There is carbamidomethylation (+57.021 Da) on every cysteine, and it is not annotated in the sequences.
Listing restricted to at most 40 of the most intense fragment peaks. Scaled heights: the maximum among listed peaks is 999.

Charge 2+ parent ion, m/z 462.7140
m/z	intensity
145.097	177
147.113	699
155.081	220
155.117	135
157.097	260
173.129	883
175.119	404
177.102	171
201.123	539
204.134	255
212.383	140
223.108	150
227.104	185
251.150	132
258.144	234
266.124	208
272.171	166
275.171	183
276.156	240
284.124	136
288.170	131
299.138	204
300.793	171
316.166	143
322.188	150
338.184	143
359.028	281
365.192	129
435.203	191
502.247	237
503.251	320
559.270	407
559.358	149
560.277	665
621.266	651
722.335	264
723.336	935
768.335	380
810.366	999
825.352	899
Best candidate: VGFGQ(deam)CAGK, 0.98
Mods: deamidation on Q5
Elemental formula: C39H61N11O13S
Matched intensity: 29%
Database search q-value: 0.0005
Neutral mass: 923.413 Da
Stretches of unproven order: G4-Q5
Peak assignments: 147.113 y1, 157.097 b2, 204.134 y2, 258.144 y3-NH3, 275.171 y3, 435.203 y4, 621.266 y6, 768.335 y7, 825.352 y8

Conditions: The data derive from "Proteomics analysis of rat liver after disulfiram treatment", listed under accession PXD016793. Sample: Rattus norvegicus. Sample conditions: strain: Sprague-Dawley; material: liver; treatment: disulfiram; dose: 100 mg/kg body weight; medium: standard diet; time: 12 weeks. The digest was prepared with trypsin. Instrument = Q Exactive; fragmentation = HCD.